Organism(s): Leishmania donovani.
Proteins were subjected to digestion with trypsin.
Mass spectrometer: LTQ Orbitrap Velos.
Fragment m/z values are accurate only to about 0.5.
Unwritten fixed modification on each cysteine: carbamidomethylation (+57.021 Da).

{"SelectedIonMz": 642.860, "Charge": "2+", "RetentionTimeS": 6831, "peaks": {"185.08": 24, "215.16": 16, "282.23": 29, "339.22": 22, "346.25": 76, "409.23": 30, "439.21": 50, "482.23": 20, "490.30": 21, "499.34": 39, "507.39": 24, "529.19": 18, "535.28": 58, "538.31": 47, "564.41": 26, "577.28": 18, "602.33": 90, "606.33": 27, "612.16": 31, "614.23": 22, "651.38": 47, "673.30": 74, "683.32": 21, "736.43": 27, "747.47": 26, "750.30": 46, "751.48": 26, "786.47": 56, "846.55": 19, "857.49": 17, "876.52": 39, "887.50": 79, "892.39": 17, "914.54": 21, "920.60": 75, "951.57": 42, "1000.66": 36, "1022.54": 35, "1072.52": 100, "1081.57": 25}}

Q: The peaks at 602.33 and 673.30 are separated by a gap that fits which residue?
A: The gap is 70.97, which matches alanine (A), residue mass 71.04.

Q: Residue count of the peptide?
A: Number of residues: 11.

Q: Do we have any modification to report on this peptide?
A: No modification to report.

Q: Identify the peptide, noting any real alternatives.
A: VLSAQLAYYTR
Estimated confidence: probable

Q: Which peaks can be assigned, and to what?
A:
185.08 a2
282.23 b3-H2O
439.21 y3
482.23 b5-NH3
499.34 b5
602.33 y4
673.30 y5
683.32 b7
786.47 y6
846.55 b8
914.54 y7
1072.52 y9

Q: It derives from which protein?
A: Intraflagellar transport protein-like protein (CGC20_16175, A0A3S7WX98), residues 485 to 495 (other genes whose proteins hold it: 1).